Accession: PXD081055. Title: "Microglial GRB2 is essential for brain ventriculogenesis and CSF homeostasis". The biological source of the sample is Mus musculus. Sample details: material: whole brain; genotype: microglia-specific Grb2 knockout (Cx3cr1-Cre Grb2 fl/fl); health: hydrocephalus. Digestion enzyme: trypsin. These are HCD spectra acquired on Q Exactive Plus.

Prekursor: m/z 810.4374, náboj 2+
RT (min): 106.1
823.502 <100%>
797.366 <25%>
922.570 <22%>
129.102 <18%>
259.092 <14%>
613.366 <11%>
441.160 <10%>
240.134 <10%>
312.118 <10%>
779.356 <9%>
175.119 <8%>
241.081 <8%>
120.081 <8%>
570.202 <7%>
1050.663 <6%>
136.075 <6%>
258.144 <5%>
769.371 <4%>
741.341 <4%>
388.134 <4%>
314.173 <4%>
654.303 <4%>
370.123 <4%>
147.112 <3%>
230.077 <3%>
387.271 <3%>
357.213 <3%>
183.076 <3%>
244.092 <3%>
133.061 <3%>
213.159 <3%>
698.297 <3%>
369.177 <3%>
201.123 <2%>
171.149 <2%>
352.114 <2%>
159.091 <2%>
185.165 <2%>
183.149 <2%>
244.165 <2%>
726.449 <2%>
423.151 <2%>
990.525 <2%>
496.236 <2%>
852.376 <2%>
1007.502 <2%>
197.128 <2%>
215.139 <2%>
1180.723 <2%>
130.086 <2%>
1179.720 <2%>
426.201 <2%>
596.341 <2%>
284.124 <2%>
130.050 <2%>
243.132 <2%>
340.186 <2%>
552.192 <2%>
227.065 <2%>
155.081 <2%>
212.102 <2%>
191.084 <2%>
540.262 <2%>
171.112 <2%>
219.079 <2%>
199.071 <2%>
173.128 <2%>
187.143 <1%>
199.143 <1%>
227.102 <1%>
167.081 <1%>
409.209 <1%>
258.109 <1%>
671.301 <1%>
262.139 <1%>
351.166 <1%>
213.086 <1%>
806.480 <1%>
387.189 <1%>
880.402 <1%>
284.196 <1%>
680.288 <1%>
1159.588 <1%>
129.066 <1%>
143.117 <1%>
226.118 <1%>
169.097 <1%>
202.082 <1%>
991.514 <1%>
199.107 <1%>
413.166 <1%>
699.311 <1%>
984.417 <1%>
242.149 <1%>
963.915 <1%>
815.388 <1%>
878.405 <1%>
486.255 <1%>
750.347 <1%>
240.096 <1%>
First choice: (pyro)-QAEEEKVPLPELVR
Reliability: 0.99
Chemical formula: C72H118N18O24 | Precursor error: +2.2 ppm | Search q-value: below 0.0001 | Protein: Ubiquitin carboxyl-terminal hydrolase 5 (Usp5, P56399) | Position in protein: 511-524 | Taxon: Mus musculus | Observed mass: 1618.860 Da | Stretches of unproven order: Q1-A2, P10-E11, L12-V13
Explained peaks:
m/z 155.08: a2
m/z 175.12: y1
m/z 183.08: b2
m/z 185.17: internal LV-28
m/z 197.13: internal VP
m/z 199.11: internal PE-28
m/z 213.16: internal LV
m/z 215.14: internal EL-28
m/z 227.10: internal PE
m/z 240.13: internal EK-18
m/z 241.08: internal EE-18
m/z 243.13: internal EL
m/z 258.14: internal EK
m/z 259.09: internal EE
m/z 284.12: a3
m/z 312.12: b3
m/z 340.19: internal LPE
m/z 357.21: internal EKV
m/z 369.18: internal EEK-18
m/z 370.12: internal EEE-18
m/z 387.19: internal EEK
m/z 387.27: y3
m/z 388.13: internal EEE
m/z 413.17: a4
m/z 423.15: b4-18
m/z 441.16: b4
m/z 486.26: internal EEKV
m/z 552.19: b5-18
m/z 570.20: b5
m/z 596.34: y5-17
m/z 613.37: y5
m/z 680.29: b6-18
m/z 698.30: b6
m/z 726.45: y6
m/z 769.37: a7
m/z 779.36: b7-18
m/z 797.37: b7
m/z 806.48: y7-17
m/z 823.50: y7
m/z 922.57: y8
m/z 1007.50: b9
m/z 1050.66: y9
Probably co-isolated: MTVAHMWFDNQIHEADTTEDQSGTSFDK (4+), giving y1 147.11, y2 262.14, y3 409.21, y4 496.24, b5 540.26, y6 654.30, b6 671.30, y7 741.34